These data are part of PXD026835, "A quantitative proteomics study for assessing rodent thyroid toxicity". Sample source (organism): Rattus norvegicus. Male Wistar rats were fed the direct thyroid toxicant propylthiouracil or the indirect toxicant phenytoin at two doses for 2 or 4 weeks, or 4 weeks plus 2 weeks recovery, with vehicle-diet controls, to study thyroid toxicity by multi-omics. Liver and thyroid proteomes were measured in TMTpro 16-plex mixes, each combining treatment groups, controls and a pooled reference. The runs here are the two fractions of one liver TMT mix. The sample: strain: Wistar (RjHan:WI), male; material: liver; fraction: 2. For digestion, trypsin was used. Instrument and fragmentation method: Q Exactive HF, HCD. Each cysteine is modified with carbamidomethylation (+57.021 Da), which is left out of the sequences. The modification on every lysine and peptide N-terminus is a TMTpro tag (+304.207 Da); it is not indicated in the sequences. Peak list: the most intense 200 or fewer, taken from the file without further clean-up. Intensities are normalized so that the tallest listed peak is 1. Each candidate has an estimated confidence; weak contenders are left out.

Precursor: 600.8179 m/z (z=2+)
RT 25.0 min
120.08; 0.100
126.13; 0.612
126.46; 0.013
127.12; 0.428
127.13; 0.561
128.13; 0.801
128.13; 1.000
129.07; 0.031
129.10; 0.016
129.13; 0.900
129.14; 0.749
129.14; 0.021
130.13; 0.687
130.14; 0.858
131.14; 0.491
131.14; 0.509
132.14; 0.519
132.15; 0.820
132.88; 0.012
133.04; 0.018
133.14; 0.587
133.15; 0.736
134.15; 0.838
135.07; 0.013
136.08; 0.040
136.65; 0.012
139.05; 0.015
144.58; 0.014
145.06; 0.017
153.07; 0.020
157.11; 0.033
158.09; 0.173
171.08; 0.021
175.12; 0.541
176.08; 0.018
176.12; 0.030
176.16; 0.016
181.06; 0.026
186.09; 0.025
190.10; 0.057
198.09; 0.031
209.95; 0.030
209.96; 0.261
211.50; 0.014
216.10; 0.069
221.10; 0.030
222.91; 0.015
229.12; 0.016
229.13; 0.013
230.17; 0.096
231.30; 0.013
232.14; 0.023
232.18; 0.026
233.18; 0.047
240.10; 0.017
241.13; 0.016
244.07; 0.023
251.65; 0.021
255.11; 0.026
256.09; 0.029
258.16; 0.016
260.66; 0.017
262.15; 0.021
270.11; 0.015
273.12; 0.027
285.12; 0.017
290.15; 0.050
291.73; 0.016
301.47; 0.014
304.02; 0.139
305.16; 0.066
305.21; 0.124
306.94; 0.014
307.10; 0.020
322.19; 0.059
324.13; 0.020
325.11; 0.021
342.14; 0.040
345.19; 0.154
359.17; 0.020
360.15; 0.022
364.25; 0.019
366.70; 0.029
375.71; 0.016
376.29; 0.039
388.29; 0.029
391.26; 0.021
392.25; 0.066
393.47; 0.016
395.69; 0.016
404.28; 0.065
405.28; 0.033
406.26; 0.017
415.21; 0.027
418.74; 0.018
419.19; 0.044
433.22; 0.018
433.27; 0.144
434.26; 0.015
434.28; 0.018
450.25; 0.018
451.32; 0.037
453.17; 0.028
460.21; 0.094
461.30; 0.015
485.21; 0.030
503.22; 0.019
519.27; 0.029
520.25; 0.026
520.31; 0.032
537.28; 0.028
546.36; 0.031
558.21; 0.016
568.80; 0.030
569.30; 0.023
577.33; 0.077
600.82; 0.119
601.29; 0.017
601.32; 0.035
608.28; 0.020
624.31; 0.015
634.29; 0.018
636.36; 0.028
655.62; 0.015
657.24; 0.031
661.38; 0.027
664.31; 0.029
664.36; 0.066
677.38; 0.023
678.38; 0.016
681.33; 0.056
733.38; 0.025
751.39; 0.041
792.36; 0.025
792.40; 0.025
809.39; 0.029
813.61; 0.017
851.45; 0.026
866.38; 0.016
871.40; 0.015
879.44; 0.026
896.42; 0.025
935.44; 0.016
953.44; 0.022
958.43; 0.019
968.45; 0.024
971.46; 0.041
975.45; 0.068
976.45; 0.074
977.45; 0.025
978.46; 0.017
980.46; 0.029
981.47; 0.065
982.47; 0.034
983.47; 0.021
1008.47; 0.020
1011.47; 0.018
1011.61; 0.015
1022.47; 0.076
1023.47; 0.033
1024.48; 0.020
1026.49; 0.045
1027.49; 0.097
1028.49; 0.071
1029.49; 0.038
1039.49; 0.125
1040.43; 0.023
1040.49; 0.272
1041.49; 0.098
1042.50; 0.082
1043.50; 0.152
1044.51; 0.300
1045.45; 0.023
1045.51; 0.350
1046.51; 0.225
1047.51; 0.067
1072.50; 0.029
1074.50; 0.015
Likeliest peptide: SQGSSQFR - 0.99
Elemental formula: C44[13C]7H82N14[15N]2O17
Bonds covered: 7 of 7
Organism: Rattus norvegicus
Measured neutral mass: 1199.621 Da
Peak assignments:
  120.08 F immonium
  126.13 reporter ion
  127.12 reporter ion
  127.13 reporter ion
  128.13 reporter ion
  128.13 reporter ion
  129.13 reporter ion
  129.14 reporter ion
  129.14 reporter ion
  130.13 reporter ion
  130.14 reporter ion
  131.14 reporter ion
  131.14 reporter ion
  132.14 reporter ion
  132.15 reporter ion
  133.14 reporter ion
  133.15 reporter ion
  134.15 reporter ion
  157.11 y1-H2O
  158.09 y1-NH3
  175.12 y1
  176.12 y1 M+1
  255.11 internal QGS-H2O
  273.12 internal QGS
  305.16 y2-NH3
  305.21 cleaved tag
  322.19 y2
  360.15 internal QGSS
  364.25 a1
  392.25 b1
  433.22 y3-NH3
  450.25 y3
  519.27 y4-H2O
  520.25 y4-NH3
  520.31 b2
  537.28 y4
  577.33 b3
  600.82 precursor++
  601.32 precursor++ M+1
  624.31 y5
  636.36 a4
  664.31 y6-NH3
  664.36 b4
  681.33 y6
  733.38 b5-H2O
  751.39 b5
  792.36 y7-NH3
  809.39 y7
  851.45 a6
  879.44 b6